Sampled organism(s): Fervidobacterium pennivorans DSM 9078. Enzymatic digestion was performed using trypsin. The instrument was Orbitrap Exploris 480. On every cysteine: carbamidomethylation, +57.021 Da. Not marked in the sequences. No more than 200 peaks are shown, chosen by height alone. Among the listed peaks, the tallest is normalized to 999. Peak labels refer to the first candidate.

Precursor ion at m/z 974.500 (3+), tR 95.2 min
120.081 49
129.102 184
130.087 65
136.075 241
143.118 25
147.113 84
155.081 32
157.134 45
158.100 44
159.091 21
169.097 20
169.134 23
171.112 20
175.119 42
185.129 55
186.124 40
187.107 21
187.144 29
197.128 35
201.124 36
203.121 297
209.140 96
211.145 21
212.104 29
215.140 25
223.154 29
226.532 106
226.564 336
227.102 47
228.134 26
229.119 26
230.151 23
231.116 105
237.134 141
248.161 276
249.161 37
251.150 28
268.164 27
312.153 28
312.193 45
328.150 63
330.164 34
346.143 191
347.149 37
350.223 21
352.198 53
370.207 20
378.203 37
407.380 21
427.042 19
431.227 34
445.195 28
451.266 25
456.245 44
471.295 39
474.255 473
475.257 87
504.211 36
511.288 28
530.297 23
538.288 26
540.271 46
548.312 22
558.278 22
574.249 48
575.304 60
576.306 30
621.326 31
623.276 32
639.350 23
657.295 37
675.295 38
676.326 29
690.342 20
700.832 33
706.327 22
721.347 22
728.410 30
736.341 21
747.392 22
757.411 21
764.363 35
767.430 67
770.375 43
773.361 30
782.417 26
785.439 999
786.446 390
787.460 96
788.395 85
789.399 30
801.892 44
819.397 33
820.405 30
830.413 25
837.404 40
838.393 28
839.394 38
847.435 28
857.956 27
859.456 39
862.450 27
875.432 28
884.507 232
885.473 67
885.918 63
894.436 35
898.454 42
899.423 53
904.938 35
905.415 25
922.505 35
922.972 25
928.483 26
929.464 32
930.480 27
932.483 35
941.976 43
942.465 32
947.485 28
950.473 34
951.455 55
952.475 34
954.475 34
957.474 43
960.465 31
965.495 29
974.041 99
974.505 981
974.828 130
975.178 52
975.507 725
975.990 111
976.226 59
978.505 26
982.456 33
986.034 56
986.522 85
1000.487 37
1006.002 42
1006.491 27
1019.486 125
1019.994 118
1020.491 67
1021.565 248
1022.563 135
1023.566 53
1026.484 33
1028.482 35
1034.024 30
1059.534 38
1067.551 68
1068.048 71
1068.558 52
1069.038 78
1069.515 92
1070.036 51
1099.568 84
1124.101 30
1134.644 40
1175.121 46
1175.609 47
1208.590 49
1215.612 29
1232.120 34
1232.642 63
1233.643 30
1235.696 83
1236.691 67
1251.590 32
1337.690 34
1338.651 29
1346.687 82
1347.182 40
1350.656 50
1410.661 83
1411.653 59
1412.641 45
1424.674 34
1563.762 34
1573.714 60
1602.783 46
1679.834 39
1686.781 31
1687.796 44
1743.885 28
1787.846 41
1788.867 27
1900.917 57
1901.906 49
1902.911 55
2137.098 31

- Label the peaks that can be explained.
  147.11 is y1+ +K, 248.16 is y2+ +T, 474.26 is y4+ +PE, 575.30 is y5+ +T, 785.44 is y7+ +PL, 884.51 is y8+ +V, 1021.57 is y9+ +H, 511.29 is y9++, 1134.64 is y10+ +I, 1235.70 is y11+ +T, 986.03 is y17++, 1067.55 is y18++ +Y, 1124.10 is y19++ +L, 1232.12 is y21++ +DT, 859.46 is y22+++ +L, 231.12 is b2+ +MV, 346.14 is b3+ +D, 574.25 is b5+ +LD, 675.30 is b6+ +T, 788.40 is b7+ +L, 951.46 is b8+ +Y, 540.27 is b9++ +K, 1208.59 is b10+ +E, 1410.66 is b12+ +SD, 1573.71 is b13+ +Y, 1686.78 is b14+ +I, 1787.85 is b15+ +T, 894.44 is b15++, 1900.92 is b16+ +I, 1019.49 is b17++ +H, 1069.04 is b18++ +V, 1337.69 is b23++, 129.10 is y1-H2O+, 130.09 is y1-NH3+, 230.15 is y2-H2O+, 456.25 is y4-H2O+, 229.12 is y4-NH3++, 558.28 is y5-NH3+, 767.43 is y7-H2O+, 657.30 is b6-H2O+, 770.38 is b7-H2O+, 885.92 is b15-NH3++, 941.98 is b16-H2O++, 942.47 is b16-NH3++, 1215.61 is b21-H2O++, 203.12 is a2+, 974.51 is precursor+++, 169.13 is internal VP-CO, 187.14 is internal TL-CO, 197.13 is internal VP, 209.14 is internal HV-CO, 211.15 is internal PL, 215.14 is internal TL, 223.15 is internal IH-CO, 227.10 is internal PE, 237.13 is internal HV, 251.15 is internal IH, 312.15 is internal LDT-H2O, 312.19 is internal PLT, 328.15 is internal TPE, 330.16 is internal LDT, 352.20 is internal TIH, 378.20 is internal TLY, 445.20 is internal DLDT, 451.27 is internal TIHV, 538.29 is internal PLTPE, 136.08 is imm. Y, 249.16 is y2+ 13C, 347.15 is b3+ 13C, 475.26 is y4+ 13C, 576.31 is y5+ 13C, 786.45 is y7+ 13C, 789.40 is b7+ 13C, 1019.99 is b17++ 13C, 1020.49 is b17++ 13C2, 1022.56 is y9+ 13C, 1023.57 is y9+ 13C2, 1068.05 is y18++ 13C, 1068.56 is y18++ 13C2, 1236.69 is y11+ 13C, 1411.65 is b12+ 13C, 1687.80 is b14+ 13C, 1901.91 is b16+ 13C, 1902.91 is b16+ 13C2

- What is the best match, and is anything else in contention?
  MVDLDTLYKESDYITIHVPLTPETK
Assignment confidence: 99%